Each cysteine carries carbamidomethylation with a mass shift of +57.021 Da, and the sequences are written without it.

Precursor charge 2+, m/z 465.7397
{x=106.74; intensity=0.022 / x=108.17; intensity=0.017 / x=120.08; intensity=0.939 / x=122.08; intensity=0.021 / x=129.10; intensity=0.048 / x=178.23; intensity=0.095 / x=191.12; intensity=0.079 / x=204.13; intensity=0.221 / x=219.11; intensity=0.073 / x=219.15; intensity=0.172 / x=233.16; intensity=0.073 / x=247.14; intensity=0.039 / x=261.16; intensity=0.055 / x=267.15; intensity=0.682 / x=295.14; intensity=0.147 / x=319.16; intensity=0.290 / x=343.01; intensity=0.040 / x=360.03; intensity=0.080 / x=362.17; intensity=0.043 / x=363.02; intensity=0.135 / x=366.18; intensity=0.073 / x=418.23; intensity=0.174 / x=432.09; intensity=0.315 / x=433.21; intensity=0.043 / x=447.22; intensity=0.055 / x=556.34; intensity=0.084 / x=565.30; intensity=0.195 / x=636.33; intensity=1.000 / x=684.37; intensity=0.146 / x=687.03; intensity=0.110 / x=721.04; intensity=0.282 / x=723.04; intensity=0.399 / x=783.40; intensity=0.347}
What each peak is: 120.08 is F immonium, 129.10 is y1-H2O, 191.12 is int. FA-CO, 204.13 is y2, 219.11 is int. FA, 219.15 is int. FV-CO, 247.14 is int. FV, 267.15 is a2, 295.14 is b2, 319.16 is y3, 362.17 is int. FVD, 366.18 is b3, 418.23 is y4, 565.30 is y5, 636.33 is y6, 783.40 is y7
Suggested sequence: FFAFVDGK
Conf.: firm
Mass error: +0.2 ppm
Protein: Carnosine dipeptidase 2, isoform A (Cndp2, Q8MT58)
Taxon: Drosophila melanogaster
Precursor neutral mass: 929.465 Da

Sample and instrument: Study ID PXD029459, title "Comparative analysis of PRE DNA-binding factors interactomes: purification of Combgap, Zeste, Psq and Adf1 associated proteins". Taxonomy: Drosophila melanogaster. Sample details: strain: S2 cells; material: nuclear extract; extract: immunoprecipitation eluate. Enzyme: trypsin. Instrument of acquisition: Orbitrap Fusion Lumos.